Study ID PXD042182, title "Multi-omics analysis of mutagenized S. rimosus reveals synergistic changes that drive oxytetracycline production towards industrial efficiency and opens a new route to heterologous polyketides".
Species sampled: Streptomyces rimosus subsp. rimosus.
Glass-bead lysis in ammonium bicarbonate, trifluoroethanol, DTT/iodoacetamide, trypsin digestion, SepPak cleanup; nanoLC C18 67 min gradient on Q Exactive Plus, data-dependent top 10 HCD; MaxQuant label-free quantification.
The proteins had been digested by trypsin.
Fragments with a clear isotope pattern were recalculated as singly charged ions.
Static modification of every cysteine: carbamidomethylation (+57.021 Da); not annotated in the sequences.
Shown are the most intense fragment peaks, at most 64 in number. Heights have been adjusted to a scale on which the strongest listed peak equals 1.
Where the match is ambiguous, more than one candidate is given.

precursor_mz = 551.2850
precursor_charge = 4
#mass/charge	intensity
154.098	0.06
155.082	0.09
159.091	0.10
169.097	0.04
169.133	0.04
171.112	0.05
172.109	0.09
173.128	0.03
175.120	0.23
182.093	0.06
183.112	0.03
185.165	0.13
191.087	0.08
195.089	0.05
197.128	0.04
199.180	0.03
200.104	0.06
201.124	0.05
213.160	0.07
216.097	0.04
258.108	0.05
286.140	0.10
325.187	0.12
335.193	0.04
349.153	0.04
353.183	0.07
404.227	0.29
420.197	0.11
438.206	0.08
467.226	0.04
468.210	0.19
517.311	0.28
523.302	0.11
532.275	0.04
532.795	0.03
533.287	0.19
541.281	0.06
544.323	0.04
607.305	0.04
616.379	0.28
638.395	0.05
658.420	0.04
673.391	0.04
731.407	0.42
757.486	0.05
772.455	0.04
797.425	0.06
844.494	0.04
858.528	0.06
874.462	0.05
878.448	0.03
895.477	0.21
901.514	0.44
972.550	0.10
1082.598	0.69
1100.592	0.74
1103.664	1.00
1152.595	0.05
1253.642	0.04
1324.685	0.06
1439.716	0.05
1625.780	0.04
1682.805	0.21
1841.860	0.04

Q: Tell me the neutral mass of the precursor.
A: That works out to 2201.111 Da: (m/z − 1.00728) × 4.

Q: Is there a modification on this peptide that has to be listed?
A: None to report.

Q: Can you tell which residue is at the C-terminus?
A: Residue: arginine (R).

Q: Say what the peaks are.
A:
159.091  imm W
175.120  y1
185.165  a2
213.160  b2
335.193  y6²⁺
532.275  y9-H2O²⁺
541.281  y9²⁺
878.448  b8
895.477  y8
1152.595  y10
1253.642  y11
1324.685  y12
1439.716  y13
1625.780  y14
1682.805  y15

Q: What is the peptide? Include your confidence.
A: VLLGHGWDATAWPEGRPPSR [99%]

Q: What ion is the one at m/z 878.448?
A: Assignment for m/z 878.448: b8, i.e. the first 8 residues (VLLGHGWD), charge 1+.

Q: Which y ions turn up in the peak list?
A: y1, y6, y8, y9, y10, y11, y12, y13, y14 and y15.

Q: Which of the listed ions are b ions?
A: b2 and b8.